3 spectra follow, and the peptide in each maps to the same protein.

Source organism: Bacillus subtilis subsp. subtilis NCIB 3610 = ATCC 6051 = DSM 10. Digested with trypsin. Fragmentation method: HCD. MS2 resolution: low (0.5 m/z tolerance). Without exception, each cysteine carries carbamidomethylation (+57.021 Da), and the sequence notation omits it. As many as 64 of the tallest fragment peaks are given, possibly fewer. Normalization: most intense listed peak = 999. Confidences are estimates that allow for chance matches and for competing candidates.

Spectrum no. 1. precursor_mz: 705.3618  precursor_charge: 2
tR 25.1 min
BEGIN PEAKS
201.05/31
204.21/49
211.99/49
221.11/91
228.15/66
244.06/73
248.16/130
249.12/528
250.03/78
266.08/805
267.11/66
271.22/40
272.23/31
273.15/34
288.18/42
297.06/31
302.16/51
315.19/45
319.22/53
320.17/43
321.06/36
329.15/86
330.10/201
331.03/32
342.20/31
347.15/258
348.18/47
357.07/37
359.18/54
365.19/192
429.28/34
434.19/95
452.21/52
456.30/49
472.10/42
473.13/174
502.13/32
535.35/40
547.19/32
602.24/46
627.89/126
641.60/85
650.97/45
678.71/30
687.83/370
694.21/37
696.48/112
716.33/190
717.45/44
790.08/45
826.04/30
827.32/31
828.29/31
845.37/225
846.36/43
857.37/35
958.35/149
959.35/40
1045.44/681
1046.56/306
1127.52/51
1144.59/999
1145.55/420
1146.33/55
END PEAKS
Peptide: HQVSLENENALR
Match confidence: confident, 99%
Assignments: 248.16 (b2-H2O); 249.12 (b2-NH3); 266.08 (b2); 271.22 (y2-NH3); 288.18 (y2); 342.20 (y3-NH3); 347.15 (b3-H2O); 359.18 (y3); 365.19 (b3); 434.19 (b4-H2O); 452.21 (b4); 456.30 (y4-NH3); 473.13 (y4); 547.19 (b5-H2O); 602.24 (y5); 627.89 (y11-H2O^2); 694.21 (b6); 696.48 (precursor-H2O^2); 716.33 (y6); 717.45 (y6 iso1); 827.32 (y7-H2O); 828.29 (y7-NH3); 845.37 (y7); 846.36 (y7 iso1); 958.35 (y8); 959.35 (y8 iso1); 1045.44 (y9); 1046.56 (y9 iso1); 1127.52 (y10-NH3); 1144.59 (y10); 1145.55 (y10 iso1)

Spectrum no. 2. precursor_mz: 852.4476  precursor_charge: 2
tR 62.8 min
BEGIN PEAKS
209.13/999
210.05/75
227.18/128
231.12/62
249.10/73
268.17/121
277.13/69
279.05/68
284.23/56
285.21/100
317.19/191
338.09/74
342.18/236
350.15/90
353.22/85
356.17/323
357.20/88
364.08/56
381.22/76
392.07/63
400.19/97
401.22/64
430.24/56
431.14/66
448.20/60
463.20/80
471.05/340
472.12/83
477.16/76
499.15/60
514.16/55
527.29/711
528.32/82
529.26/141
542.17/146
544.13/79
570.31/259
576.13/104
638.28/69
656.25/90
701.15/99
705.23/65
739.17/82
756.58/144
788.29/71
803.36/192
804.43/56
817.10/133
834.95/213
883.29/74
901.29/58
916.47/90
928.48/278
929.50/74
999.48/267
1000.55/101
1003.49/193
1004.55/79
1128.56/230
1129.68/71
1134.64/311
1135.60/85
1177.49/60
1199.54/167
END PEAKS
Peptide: AHFDVMSIFEPLGIK
Match confidence: confident, 99%
Assignments: 209.13 (b2); 317.19 (y3); 338.09 (b3-H2O); 356.17 (b3); 357.20 (b3 iso1); 430.24 (y4); 471.05 (b4); 472.12 (b4 iso1); 527.29 (y5); 528.32 (y5 iso1); 542.17 (a5); 570.31 (b5); 638.28 (y6-H2O); 656.25 (y6); 701.15 (b6); 788.29 (b7); 803.36 (y7); 804.43 (y7 iso1); 817.10 (y14^2); 883.29 (b8-H2O); 901.29 (b8); 916.47 (y8); 1003.49 (y9); 1004.55 (y9 iso1); 1134.64 (y10); 1135.60 (y10 iso1); 1177.49 (b10)

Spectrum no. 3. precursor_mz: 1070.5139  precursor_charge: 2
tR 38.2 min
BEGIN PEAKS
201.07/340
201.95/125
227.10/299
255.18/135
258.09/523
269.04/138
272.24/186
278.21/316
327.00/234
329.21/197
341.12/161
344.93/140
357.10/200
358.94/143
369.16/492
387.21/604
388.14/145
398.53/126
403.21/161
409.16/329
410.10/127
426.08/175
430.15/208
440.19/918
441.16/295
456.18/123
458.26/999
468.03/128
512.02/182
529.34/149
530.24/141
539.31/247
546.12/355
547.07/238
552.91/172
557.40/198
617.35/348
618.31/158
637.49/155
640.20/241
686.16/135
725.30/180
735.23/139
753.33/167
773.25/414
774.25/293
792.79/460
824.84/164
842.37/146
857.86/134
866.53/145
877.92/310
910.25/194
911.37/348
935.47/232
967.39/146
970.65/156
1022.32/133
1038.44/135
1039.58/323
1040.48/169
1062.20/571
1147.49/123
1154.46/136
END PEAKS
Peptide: SIADAVTLTNDEHGVAHMMK
Match confidence: confident, 99%
Assignments: 201.07 (b2); 272.24 (b3); 278.21 (y2); 369.16 (b4-H2O); 387.21 (b4); 388.14 (b4 iso1); 409.16 (y3); 410.10 (y3 iso1); 430.15 (a5); 440.19 (b5-H2O); 441.16 (b5-H2O iso1); 458.26 (b5); 529.34 (a6 or y4-NH3); 539.31 (b6-H2O); 546.12 (y4); 557.40 (b6); 617.35 (y5); 618.31 (y5 iso1); 640.20 (b7-H2O); 773.25 (y7); 792.79 (y14^2); 910.25 (y8); 970.65 (y18^2); 1039.58 (y9); 1040.48 (y9 iso1); 1154.46 (y10)

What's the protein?
Phosphatase YwpJ (ywpJ, P94592).

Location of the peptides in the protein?
HQVSLENENALR (17-28), AHFDVMSIFEPLGIK (44-58), SIADAVTLTNDEHGVAHMMK (263-282).

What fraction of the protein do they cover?
The protein has 285 residues and they cover 47 of them (16%).